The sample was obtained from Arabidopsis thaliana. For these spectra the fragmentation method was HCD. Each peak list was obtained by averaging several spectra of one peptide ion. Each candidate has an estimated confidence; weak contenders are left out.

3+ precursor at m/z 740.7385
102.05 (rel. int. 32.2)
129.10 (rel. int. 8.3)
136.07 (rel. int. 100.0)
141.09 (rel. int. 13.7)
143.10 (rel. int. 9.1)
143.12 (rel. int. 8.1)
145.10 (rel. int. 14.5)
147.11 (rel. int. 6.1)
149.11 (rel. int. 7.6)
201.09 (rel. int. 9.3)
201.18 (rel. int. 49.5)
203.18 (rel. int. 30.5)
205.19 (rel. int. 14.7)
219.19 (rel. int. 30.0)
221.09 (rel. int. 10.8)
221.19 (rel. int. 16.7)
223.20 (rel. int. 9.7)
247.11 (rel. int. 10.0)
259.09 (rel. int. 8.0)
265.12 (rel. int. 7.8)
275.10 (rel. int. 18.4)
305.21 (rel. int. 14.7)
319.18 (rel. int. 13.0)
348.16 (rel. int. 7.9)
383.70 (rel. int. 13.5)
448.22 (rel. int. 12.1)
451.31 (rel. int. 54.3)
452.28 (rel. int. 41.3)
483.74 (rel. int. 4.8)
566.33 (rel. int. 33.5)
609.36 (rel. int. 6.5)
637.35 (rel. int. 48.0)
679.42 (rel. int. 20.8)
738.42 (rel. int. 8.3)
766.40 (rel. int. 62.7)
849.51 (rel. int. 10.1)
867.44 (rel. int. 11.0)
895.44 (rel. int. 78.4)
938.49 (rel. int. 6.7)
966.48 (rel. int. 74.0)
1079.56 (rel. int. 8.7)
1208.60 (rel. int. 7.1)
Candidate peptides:
  [iTRAQ8plex]-FNAEEAIEYGLIDK[iTRAQ8plex] - 99%
Mods: an iTRAQ 8-plex tag on the N-terminus and an iTRAQ 8-plex tag on K14; Molecular formula: C87[13C]14H158N22[15N]2O31; Share of listed intensity explained: 62%; Species: Arabidopsis thaliana; Order not shown by the fragments: N2-A3, Y9-L11, I12-D13
Interpreted peaks: y1 451.31, y3 679.42, b1 452.28, b3 637.35, b4 766.40, b5 895.44, b6 966.48, b7 1079.56, b8 1208.60, a3 609.36, a5 867.44, a6 938.49, internal AE 201.09, internal YG 221.09, internal EE 259.09, immonium E 102.05, immonium Y 136.07, tag ion 305.21